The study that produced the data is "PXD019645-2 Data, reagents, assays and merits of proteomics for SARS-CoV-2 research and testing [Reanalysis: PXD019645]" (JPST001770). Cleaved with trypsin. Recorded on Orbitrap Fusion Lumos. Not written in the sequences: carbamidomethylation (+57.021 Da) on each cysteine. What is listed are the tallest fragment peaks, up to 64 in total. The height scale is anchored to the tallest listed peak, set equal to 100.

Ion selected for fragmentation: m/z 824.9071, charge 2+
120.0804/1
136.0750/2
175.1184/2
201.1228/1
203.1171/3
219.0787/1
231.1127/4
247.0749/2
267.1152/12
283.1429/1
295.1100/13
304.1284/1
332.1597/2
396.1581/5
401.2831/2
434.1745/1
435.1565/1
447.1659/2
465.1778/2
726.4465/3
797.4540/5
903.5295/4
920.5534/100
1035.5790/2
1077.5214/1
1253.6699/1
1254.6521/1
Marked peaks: 120.0804 imm. F | 175.1184 y1+ | 219.0787 internal SM | 231.1127 b2-CH4SO+ | 247.0749 internal MD | 267.1152 a2+ | 295.1100 b2+ | 332.1597 b3-CH4SO+ | 396.1581 b3+ | 401.2831 y3+ | 435.1565 internal TSMD | 465.1778 b4-H2O+ | 726.4465 y6+ | 903.5295 y8-NH3+ | 920.5534 y8+ | 1035.5790 y9+
Match: M(ox)FTSMDPPPVELIR, 99%
Mods: oxidation on M1 | Calculated monoisotopic mass: 1647.8001 Da | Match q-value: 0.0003